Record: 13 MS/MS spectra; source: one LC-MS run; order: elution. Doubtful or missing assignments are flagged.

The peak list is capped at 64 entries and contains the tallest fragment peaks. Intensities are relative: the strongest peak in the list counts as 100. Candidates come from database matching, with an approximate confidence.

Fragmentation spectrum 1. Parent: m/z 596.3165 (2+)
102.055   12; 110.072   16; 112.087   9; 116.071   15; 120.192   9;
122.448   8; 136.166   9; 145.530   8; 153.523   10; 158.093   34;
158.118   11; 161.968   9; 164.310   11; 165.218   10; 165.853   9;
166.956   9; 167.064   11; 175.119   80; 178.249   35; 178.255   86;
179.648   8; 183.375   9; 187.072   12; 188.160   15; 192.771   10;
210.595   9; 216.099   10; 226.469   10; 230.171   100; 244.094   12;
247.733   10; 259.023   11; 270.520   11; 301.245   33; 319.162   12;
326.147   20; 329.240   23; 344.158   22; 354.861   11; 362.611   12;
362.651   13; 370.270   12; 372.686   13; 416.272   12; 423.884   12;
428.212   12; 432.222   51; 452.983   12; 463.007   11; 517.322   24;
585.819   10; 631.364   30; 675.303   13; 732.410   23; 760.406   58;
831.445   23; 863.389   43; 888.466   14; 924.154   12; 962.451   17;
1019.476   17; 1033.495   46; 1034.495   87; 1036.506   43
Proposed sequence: [+229.1629]-VSTNEAGER
Confidence: 99%
Identified fragments: 230.171 [intact tag] | 175.119 [y1] | 760.406 [b5] | 432.222 [y4] | 863.389 [y8] | 158.093 [y1-17] | 301.245 [a1] | 631.364 [b4] | 517.322 [b3] | 831.445 [b6] | 329.240 [b1] | 732.410 [a5] | 344.158 [y3-17] | 888.466 [b7] | 675.303 [y6] | 102.055 [Imm-E] | 416.272 [b2] | 112.087 [Imm-R-17]

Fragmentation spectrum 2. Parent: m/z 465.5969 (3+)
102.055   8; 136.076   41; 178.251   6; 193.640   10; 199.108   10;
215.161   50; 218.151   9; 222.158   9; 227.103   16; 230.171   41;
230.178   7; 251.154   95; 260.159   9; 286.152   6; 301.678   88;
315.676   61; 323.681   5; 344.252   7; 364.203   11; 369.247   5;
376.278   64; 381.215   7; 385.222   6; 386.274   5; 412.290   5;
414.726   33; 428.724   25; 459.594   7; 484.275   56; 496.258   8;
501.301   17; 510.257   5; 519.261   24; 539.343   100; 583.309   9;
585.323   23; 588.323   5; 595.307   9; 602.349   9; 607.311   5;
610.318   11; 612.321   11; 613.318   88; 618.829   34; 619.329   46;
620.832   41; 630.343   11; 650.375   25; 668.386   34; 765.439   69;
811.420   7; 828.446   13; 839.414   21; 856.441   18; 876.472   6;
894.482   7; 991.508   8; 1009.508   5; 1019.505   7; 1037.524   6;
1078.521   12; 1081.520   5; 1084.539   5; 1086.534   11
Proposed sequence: [+229.1629]-RDEPEYK[+229.1629]
Confidence: 99%
Identified fragments: 539.343 [y2] | 251.154 [b2(2+)] | 613.318 [b3-17] | 765.439 [y4] | 376.278 [y1] | 315.676 [b3(2+)] | 484.275 [b2-17] | 230.171 [intact tag] | 136.076 [Imm-Y] | 668.386 [y3] | 650.375 [y3-18] | 428.724 [b5(2+)] | 839.414 [b5-17] | 856.441 [b5] | 501.301 [b2] | 227.103 [EP internal] | 828.446 [a5] | 630.343 [b3] | 364.203 [b4(2+)] | 199.108 [EP-28 internal] | 193.640 [b1(2+)] | 602.349 [a3] | 102.055 [Imm-E] | 991.508 [y6-18] | 496.258 [y6-18(2+)] | 459.594 [parent-18(3+)] | 894.482 [y5] | 1019.505 [b6] | 876.472 [y5-18] | 510.257 [b6(2+)] | 386.274 [b1] | 1009.508 [y6]

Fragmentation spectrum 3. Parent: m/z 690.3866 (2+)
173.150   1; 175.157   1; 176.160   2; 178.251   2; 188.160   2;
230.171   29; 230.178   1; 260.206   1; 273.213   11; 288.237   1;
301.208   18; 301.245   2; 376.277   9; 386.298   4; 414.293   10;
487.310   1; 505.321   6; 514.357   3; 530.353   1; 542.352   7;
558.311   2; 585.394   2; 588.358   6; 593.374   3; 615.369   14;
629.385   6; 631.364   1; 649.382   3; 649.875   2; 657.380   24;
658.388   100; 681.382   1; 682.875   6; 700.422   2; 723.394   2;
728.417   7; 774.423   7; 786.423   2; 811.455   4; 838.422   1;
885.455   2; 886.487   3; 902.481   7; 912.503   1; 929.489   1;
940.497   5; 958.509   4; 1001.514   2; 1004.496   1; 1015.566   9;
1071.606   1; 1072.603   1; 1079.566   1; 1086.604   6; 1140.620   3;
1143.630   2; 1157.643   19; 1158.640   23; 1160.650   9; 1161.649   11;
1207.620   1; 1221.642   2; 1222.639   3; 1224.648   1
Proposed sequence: [+229.1629]-AAGEIDM[+15.9949]AK[+229.1629]
Confidence: 70%
Lower-ranked matches: [+229.1629]-QIAADM[+15.9949]EK[+229.1629] [10%]
More than one peptide fits the precursor and some of the fragments.
Identified fragments (top candidate): 658.388 [parent-64(2+)] | 230.171 [intact tag] | 301.208 [b1] | 273.213 [a1] | 376.277 [y1] | 1015.566 [y8-64] | 940.497 [b8-64] | 786.423 [b6] | 558.311 [b4] | 530.353 [y3-64] | 681.382 [parent-18(2+)] | 1079.566 [y8] | 1004.496 [b8]

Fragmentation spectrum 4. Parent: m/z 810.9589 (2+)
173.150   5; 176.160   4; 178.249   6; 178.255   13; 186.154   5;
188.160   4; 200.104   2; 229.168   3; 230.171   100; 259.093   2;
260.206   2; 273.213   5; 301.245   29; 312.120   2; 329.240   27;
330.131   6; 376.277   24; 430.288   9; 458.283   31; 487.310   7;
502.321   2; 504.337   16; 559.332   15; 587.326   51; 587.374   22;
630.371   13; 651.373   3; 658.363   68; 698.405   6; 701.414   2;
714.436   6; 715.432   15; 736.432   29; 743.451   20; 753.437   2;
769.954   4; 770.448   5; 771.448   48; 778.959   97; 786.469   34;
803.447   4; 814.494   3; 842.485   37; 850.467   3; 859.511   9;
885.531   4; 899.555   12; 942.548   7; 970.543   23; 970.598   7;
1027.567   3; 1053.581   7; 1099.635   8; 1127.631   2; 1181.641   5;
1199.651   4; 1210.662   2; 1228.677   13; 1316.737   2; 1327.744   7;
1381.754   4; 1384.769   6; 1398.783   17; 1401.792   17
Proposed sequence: [+229.1629]-VEEAIAQM[+15.9949]QK[+229.1629]
Confidence: 99%
Identified fragments: 230.171 [intact tag] | 778.959 [parent-64(2+)] | 658.363 [b4] | 587.326 [b3] | 771.448 [b5] | 842.485 [b6] | 786.469 [y5-64] | 458.283 [b2] | 301.245 [a1] | 329.240 [b1] | 376.277 [y1] | 970.543 [b7] | 587.374 [y3-64] | 743.451 [a5] | 504.337 [y2] | 559.332 [a3] | 715.432 [y4-64] | 630.371 [a4] | 1228.677 [y9-64] | 899.555 [y6-64] | 430.288 [a2] | 1099.635 [y8-64] | 970.598 [y7-64] | 1053.581 [b8-64] | 942.548 [a7] | 487.310 [y2-17] | 330.131 [EEA internal] | 1181.641 [b9-64] | 850.467 [y5] | 814.494 [a6] | 651.373 [y3] | 753.437 [b5-18] | 200.104 [AQ internal] | 259.093 [EE internal] | 312.120 [EEA-18 internal]

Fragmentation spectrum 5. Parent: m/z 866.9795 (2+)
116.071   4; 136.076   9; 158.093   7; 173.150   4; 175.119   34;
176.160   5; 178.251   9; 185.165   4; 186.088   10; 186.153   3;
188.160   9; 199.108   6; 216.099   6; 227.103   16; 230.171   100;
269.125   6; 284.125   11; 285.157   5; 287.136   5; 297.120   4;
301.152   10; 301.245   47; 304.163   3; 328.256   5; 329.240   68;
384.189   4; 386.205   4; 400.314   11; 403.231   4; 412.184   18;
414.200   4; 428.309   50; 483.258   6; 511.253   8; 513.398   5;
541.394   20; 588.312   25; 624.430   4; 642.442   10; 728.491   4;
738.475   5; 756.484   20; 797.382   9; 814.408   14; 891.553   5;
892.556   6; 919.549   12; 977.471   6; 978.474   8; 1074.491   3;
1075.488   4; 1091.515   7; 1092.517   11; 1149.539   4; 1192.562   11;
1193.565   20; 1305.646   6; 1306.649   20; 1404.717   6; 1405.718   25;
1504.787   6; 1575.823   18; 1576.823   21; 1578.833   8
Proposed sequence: [+229.1629]-VVITNYPEGQVER
Confidence: 99%
Identified fragments: 230.171 [intact tag] | 329.240 [b1] | 428.309 [b2] | 301.245 [a1] | 175.119 [y1] | 588.312 [y5] | 541.394 [b3] | 756.484 [b5] | 412.184 [PEGQ internal] | 227.103 [PE internal] | 814.408 [y7] | 919.549 [b6] | 1192.562 [y10] | 284.125 [PEG internal] | 400.314 [a2] | 642.442 [b4] | 186.088 [GQ internal] | 797.382 [y7-17] | 136.076 [Imm-Y] | 511.253 [PEGQV internal] | 1091.515 [y9] | 158.093 [y1-17] | 1404.717 [y12] | 199.108 [PE-28 internal] | 1305.646 [y11] | 977.471 [y8] | 216.099 [TN internal] | 287.136 [y2-17] | 738.475 [b5-18] | 891.553 [a6] | 513.398 [a3] | 285.157 [GQV internal] | 403.231 [y3] | 1075.488 [y9-17 M+1] | 386.205 [y3-17] | 624.430 [b4-18] | 414.200 [EGQV internal] | 728.491 [a5] | 304.163 [y2] | 1074.491 [y9-17]

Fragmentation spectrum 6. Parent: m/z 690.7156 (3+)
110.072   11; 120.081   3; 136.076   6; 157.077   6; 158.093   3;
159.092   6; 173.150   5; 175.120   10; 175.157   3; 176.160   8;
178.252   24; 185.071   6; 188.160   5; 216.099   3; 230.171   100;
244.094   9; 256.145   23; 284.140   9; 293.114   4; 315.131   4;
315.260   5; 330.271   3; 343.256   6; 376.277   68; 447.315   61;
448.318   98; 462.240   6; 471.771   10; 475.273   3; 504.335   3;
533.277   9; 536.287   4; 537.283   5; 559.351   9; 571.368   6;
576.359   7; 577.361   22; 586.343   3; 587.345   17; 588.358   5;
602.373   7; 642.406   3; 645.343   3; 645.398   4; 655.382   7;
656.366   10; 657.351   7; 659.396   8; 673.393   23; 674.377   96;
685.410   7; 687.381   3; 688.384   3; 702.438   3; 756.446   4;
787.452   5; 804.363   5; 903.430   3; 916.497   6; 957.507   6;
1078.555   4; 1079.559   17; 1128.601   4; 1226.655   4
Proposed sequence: [+229.1629]-LLDALEEDSRGEHK[+229.1629]
Confidence: 90%
Identified fragments: 230.171 [intact tag] | 376.277 [y1] | 110.072 [Imm-H] | 471.771 [y6(2+)] | 343.256 [b1] | 571.368 [b3] | 315.260 [a1] | 1128.601 [b8] | 642.406 [b4]

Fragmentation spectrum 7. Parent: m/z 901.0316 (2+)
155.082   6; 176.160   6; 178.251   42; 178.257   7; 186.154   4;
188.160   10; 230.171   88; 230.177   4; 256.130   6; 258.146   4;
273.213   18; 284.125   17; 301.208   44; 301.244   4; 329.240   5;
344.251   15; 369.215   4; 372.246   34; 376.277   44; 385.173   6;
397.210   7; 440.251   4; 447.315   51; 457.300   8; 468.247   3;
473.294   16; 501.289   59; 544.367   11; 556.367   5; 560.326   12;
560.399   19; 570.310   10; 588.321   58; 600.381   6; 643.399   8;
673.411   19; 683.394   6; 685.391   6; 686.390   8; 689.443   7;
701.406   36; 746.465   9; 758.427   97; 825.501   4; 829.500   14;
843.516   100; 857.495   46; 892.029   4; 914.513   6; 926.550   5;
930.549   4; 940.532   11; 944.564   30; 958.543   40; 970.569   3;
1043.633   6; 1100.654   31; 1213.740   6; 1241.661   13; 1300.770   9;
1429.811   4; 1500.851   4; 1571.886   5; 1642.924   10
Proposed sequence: [+229.1629]-AAESLGVTPGEIAK[+229.1629]
Confidence: 99%
Identified fragments: 843.516 [y6] | 758.427 [b6] | 230.171 [intact tag] | 501.289 [b3] | 588.321 [b4] | 447.315 [y2] | 857.495 [b7] | 376.277 [y1] | 301.208 [b1] | 958.543 [b8] | 701.406 [b5] | 372.246 [b2] | 1100.654 [y9] | 944.564 [y7] | 560.399 [y3] | 673.411 [a5] | 273.213 [a1] | 284.125 [PGE internal] | 473.294 [a3] | 344.251 [a2] | 829.500 [a7] | 1241.661 [b11] | 560.326 [a4] | 940.532 [b8-18] | 570.310 [b4-18] | 1300.770 [y11] | 746.465 [y5] | 689.443 [y4] | 397.210 [PGEI internal] | 385.173 [TPGE internal] | 1043.633 [y8] | 1213.740 [y10] | 683.394 [b5-18] | 155.082 [PG internal] | 256.130 [TPG internal] | 926.550 [y7-18] | 258.146 [SLG internal] | 892.029 [parent-18(2+)] | 1429.811 [y12] | 1500.851 [y13] | 825.501 [y6-18] | 930.549 [a8] | 468.247 [PGEIA internal]

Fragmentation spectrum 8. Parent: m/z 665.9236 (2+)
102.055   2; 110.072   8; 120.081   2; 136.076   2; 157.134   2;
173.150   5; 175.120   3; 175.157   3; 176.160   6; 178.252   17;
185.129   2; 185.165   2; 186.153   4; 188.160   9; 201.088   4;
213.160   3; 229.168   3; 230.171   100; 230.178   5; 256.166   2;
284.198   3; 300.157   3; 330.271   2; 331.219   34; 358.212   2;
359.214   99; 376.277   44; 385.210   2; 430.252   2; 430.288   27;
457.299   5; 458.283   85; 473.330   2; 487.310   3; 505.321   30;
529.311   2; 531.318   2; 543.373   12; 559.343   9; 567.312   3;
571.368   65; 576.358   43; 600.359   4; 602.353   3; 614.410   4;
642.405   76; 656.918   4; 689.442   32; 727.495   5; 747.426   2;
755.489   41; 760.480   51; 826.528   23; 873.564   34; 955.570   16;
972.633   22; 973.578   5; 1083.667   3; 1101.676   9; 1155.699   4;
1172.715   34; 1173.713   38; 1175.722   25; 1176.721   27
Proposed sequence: [+229.1629]-EVIALAEK[+229.1629]
Confidence: 99%
Identified fragments: 230.171 [intact tag] | 359.214 [b1] | 458.283 [b2] | 642.405 [b4] | 571.368 [b3] | 760.480 [y5] | 376.277 [y1] | 576.358 [y3] | 755.489 [b5] | 331.219 [a1] | 873.564 [y6] | 689.442 [y4] | 505.321 [y2] | 430.288 [a2] | 826.528 [b6] | 972.633 [y7] | 955.570 [b7] | 543.373 [a3] | 727.495 [a5] | 614.410 [a4] | 656.918 [parent-18(2+)] | 201.088 [AE internal] | 213.160 [VI internal] | 284.198 [VIA internal] | 487.310 [y2-18] | 102.055 [Imm-E] | 157.134 [IA-28 internal] | 185.165 [VI-28 internal] | 185.129 [IA internal] | 385.210 [ALAE internal] | 256.166 [ALA internal]

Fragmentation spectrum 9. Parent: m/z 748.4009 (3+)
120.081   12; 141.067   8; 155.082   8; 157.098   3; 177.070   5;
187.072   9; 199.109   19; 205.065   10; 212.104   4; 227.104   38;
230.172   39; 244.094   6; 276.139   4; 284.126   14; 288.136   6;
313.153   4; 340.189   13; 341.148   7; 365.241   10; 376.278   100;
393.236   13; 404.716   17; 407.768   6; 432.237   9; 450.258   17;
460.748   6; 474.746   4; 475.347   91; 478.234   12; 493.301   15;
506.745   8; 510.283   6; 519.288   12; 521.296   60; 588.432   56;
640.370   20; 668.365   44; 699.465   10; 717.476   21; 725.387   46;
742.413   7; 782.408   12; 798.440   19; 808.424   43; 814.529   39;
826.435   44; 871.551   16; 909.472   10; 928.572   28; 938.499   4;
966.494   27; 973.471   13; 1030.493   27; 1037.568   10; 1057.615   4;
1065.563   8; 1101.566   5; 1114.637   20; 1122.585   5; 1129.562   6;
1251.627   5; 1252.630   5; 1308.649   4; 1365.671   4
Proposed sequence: [+229.1629]-YGAFGTM[+15.9949]GVGEGGPELVK[+229.1629]
Confidence: 99%
Identified fragments: 376.278 [y1] | 475.347 [y2] | 521.296 [b3] | 588.432 [y3] | 725.387 [b5] | 826.435 [b6] | 668.365 [b4] | 808.424 [b6-18] | 230.172 [intact tag] | 814.529 [y5] | 227.104 [PE internal] | 928.572 [y7] | 1030.493 [b8] | 966.494 [b8-64] | 717.476 [y4] | 640.370 [a4] | 1114.637 [y9] | 798.440 [a6] | 199.109 [PE-28 internal] | 450.258 [b2] | 871.551 [y6] | 493.301 [a3] | 284.126 [GPE internal] | 340.189 [PEL internal] | 973.471 [b7] | 393.236 [b1] | 120.081 [Imm-F] | 205.065 [M[+15.9949]G internal] | 365.241 [a1] | 909.472 [b7-64] | 699.465 [y4-18] | 187.072 [GE internal] | 155.082 [GP internal] | 1065.563 [b9-64] | 341.148 [EGGP internal] | 1129.562 [b9] | 407.768 [y5(2+)] | 244.094 [GEG internal] | 177.070 [M[+15.9949]G-28 internal] | 1101.566 [a9] | 1122.585 [b10-64] | 1252.630 [b11-64 M+1] | 1251.627 [b11-64] | 1057.615 [y8] | 212.104 [GGP internal] | 1365.671 [b13-64] | 1308.649 [b12-64] | 157.098 [GV internal]

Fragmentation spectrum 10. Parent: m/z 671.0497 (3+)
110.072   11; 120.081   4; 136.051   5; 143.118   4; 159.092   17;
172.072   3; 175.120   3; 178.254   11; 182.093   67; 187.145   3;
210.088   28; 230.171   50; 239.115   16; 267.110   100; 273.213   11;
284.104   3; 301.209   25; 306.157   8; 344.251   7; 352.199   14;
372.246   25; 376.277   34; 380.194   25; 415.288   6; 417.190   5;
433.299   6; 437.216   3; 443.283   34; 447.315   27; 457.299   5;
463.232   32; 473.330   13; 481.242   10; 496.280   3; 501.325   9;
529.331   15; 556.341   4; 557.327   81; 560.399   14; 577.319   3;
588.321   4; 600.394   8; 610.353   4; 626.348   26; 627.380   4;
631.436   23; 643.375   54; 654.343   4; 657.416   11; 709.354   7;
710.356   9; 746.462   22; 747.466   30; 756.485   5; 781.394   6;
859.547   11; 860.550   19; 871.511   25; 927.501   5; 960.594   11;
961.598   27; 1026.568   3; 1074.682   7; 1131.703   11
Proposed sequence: [+229.1629]-TAEGPIEVHLFDPK[+229.1629]
Confidence: 90%
Identified fragments: 230.171 [intact tag] | 376.277 [y1] | 473.330 [y2] | 110.072 [Imm-H] | 927.501 [b7] | 120.081 [Imm-F] | 588.321 [b4] | 1026.568 [b8]

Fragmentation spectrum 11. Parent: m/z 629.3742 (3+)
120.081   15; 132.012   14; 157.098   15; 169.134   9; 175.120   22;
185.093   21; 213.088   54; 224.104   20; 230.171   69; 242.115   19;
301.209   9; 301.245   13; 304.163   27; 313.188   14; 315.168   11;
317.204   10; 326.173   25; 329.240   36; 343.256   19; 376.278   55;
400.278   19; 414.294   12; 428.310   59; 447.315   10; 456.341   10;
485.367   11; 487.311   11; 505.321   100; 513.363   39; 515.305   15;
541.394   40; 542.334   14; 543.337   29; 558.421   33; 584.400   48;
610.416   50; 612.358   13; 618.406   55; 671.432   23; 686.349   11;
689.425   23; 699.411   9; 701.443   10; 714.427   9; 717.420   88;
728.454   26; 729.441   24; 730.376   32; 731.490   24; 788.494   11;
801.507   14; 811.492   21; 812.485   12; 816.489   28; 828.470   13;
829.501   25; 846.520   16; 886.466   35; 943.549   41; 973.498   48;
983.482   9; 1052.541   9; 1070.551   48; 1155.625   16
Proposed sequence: [+229.1629]-LGLASGTNPDLIEK[+229.1629]
Confidence: 99%
Identified fragments: 505.321 [y2] | 230.171 [intact tag] | 618.406 [y3] | 376.278 [y1] | 584.400 [b4] | 943.549 [b8] | 513.363 [b3] | 728.454 [b6] | 326.173 [PDL internal] | 829.501 [b7] | 731.490 [y4] | 671.432 [b5] | 811.492 [b7-18] | 343.256 [b1] | 400.278 [b2] | 846.520 [y5] | 1155.625 [b10] | 801.507 [a7] | 487.311 [y2-18] | 485.367 [a3]

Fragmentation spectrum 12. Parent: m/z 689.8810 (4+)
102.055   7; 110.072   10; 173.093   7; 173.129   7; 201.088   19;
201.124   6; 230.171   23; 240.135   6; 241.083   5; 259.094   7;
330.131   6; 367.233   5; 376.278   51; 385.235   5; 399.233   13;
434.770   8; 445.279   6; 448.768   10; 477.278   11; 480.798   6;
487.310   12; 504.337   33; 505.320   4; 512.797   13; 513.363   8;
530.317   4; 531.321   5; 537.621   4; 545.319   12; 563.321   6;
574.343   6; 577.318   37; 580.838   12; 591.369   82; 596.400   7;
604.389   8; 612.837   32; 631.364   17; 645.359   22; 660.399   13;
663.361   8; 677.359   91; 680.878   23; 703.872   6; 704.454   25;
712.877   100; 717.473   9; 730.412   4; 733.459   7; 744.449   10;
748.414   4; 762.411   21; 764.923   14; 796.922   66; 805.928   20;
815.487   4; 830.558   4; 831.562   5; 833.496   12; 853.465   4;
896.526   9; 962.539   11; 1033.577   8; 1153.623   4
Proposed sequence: [+229.1629]-IAVM[+15.9949]HVGAEAEAVSIAEELSQK[+229.1629]
Confidence: 99%
Identified fragments: 712.877 [b12(2+)] | 677.359 [b11(2+)] | 591.369 [y3] | 796.922 [b14-18(2+)] | 376.278 [y1] | 577.318 [b9(2+)] | 504.337 [y2] | 612.837 [b10(2+)] | 704.454 [y4] | 230.171 [intact tag] | 762.411 [b13(2+)] | 805.928 [b14(2+)] | 201.088 [AE internal] | 399.233 [b5(2+)] | 512.797 [b8(2+)] | 660.399 [b4] | 487.310 [y2-17] | 833.496 [y5] | 477.278 [b7(2+)] | 962.539 [y6] | 448.768 [b6(2+)] | 110.072 [Imm-H] | 896.526 [b6] | 513.363 [b3] | 1033.577 [y7] | 733.459 [b5-64] | 596.400 [b4-64] | 259.094 [EE internal] | 102.055 [Imm-E] | 173.093 [AE-28 internal] | 173.129 [SI-28 internal] | 330.131 [EAE internal] | 201.124 [SI internal] | 703.872 [b12-18(2+)] | 574.343 [y3-17] | 241.083 [EE-18 internal] | 853.465 [b15-18(2+)] | 815.487 [y5-18] | 1153.623 [b9]

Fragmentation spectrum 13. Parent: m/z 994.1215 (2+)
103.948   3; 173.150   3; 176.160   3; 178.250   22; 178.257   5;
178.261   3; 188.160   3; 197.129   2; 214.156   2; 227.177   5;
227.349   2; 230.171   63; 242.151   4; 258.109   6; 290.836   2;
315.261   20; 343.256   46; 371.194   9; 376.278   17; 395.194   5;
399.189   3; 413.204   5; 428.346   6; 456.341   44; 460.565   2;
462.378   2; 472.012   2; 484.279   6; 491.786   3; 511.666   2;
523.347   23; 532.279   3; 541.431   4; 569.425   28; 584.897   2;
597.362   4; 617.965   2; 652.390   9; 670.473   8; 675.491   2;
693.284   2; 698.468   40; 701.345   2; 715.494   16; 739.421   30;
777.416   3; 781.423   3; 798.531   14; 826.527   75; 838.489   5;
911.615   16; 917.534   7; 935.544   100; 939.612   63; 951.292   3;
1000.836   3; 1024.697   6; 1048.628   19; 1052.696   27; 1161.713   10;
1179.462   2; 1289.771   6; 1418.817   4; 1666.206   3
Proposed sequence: [+229.1629]-LLLEQLIPVSEFK[+229.1629]
Confidence: 99%
Identified fragments: 935.544 [y6] | 826.527 [b5] | 230.171 [intact tag] | 939.612 [b6] | 343.256 [b1] | 456.341 [b2] | 698.468 [b4] | 739.421 [y4] | 569.425 [b3] | 1052.696 [b7] | 523.347 [y2] | 315.261 [a1] | 1048.628 [y7] | 376.278 [y1] | 911.615 [a6] | 798.531 [a5] | 1161.713 [y8] | 652.390 [y3] | 371.194 [LEQ internal] | 670.473 [a4] | 917.534 [y6-18] | 484.279 [LLEQ internal] | 428.346 [a2] | 1024.697 [a7] | 258.109 [EQ internal] | 1289.771 [y9] | 838.489 [y5] | 227.177 [LL internal] | 413.204 [PVSE internal] | 242.151 [QL internal] | 541.431 [a3] | 1418.817 [y10] | 197.129 [PV internal] | 214.156 [QL-28 internal]

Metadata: Organism(s): Desulfitobacterium hafniense DCB-2. Sample details: strain: DCB-2; material: cells; extract: OFF-Gel peptide fraction; fraction: 02. Protease for the digest: trypsin. Instrument: Orbitrap Fusion Lumos, HCD.